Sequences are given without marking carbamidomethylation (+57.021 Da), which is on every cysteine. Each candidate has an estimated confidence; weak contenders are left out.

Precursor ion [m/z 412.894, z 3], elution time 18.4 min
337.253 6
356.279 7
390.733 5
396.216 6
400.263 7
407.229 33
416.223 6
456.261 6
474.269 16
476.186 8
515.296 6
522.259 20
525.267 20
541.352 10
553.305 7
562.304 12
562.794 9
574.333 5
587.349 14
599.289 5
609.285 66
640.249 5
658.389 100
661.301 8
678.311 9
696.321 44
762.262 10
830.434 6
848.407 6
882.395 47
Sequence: LKIWSSDYPK (near certain, 99%)
Calculated monoisotopic mass: 1235.6550 Da | Backbone bonds with an ion: 5 of 9 | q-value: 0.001 | Source protein: Alpha-amylase (Poli38472_009036, A0A8K1CJT6) | Position in protein: 715-724 | Precursor neutral mass: 1235.660 Da | Order not fixed by the main ion series: L1-I3, Y8-K10
Peak identities:
y5: 609.285
y7: 882.395
y6: 696.321
y3: 407.229
y4: 522.259
b4: 541.352
y6-H2O: 678.311
int. KIWS: 515.296
b7: 830.434

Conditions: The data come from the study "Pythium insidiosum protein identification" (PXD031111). The sample was prepared from Pythium sp. PV So7. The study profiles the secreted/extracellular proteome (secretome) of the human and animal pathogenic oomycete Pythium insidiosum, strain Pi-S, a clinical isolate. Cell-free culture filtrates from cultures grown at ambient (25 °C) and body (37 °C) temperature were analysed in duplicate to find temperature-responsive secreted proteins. Experimental condition: strain: Pi-S; material: cell-free culture filtrate; medium: Sabouraud dextrose broth; time: 7 days; treatment: 25 °C (ambient temperature). Proteins were cut into peptides with trypsin. The instrument used was Bruker Daltonics micrOTOF series.